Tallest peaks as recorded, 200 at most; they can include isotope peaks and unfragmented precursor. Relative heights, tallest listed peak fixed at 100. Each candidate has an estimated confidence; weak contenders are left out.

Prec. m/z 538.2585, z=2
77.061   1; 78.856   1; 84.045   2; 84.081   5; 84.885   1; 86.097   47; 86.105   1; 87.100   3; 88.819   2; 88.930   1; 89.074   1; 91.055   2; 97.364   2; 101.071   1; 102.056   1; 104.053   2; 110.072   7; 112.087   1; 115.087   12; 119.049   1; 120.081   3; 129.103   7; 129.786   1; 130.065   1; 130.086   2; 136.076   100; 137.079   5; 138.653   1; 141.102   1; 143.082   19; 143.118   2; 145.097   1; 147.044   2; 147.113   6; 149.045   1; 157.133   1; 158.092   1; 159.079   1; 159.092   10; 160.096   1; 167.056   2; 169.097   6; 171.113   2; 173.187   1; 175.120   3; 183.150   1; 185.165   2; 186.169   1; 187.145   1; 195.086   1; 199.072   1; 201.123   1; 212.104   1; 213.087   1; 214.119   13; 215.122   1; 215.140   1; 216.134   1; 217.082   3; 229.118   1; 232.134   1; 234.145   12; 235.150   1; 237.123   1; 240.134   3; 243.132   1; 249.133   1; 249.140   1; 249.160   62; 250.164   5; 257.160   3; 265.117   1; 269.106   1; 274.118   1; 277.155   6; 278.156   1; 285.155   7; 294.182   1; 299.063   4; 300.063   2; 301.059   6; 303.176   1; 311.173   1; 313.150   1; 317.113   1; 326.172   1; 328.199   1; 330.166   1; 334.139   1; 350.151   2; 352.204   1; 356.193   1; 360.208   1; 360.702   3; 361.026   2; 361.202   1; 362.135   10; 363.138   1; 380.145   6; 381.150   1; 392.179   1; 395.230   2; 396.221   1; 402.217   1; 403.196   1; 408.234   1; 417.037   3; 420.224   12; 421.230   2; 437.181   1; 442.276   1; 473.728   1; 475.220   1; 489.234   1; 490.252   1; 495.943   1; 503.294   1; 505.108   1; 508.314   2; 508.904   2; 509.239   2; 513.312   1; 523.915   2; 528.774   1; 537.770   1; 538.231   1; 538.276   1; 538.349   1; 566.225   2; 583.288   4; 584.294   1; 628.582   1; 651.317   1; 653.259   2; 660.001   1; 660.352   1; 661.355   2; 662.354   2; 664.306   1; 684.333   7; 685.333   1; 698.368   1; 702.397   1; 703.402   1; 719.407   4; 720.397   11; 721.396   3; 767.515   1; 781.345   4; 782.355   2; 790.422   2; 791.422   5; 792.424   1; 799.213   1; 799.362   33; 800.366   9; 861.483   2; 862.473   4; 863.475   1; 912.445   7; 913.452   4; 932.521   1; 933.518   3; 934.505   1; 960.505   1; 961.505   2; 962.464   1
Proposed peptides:
  YIDTYWSK	high, 99%
Modified residues: none | Chemical formula: C52H70N10O15 | Theoretical neutral mass: 1074.5022 Da | Precursor mass error: +0.2 ppm | Bonds covered: 7 of 7 | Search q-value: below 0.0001 | Species: Paracoccus denitrificans | Stretches of unproven order: none
Annotation:
- 136.076: imm(Y)
- 249.160: a2
- 86.097: imm(L/I)
- 799.362: y6
- 420.224: y3
- 234.145: y2
- 159.092: imm(W)
- 362.135: int(DTY-H2O)
- 800.366: y6 13C
- 912.445: y7
- 684.333: y5
- 129.103: y1-H2O
- 277.155: b2
- 147.113: y1
- 380.145: int(DTY)
- 137.079: imm(Y) 13C
- 250.164: a2 13C
- 84.081: imm(K-NH3)
- 781.345: y6-H2O
- 583.288: y4
- 913.452: y7 13C
- 87.100: imm(L/I) 13C
- 217.082: int(DT)
- 130.086: y1-NH3
- 566.225: int(DTYW)
- 421.230: y3 13C
- 350.151: int(YW)
- 782.355: y6-H2O 13C
- 685.333: y5 13C
- 538.231: int(TYWS)
- 237.123: int(TY-CO)
- 216.134: y2-H2O
- 363.138: int(DTY-H2O) 13C
- 274.118: int(WS)
- 584.294: y4 13C
- 330.166: int(IDT)
- 201.123: int(ID-CO)
- 265.117: int(TY)
- 229.118: int(ID)
- 278.156: b2 13C
- 402.217: y3-H2O
- 381.150: int(DTY) 13C
- 199.072: int(DT-H2O)
- 160.096: imm(W) 13C
- 392.179: b3
- 403.196: y3-NH3
- 475.220: b4-H2O
- 437.181: int(YWS)
- 235.150: y2 13C

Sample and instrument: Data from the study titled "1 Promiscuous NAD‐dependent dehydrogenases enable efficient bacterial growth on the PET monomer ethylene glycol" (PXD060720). The sample derives from Paracoccus denitrificans SD1. Enzyme used for proteolysis: trypsin. Recorded with HCD fragmentation (instrument: Orbitrap Exploris 480).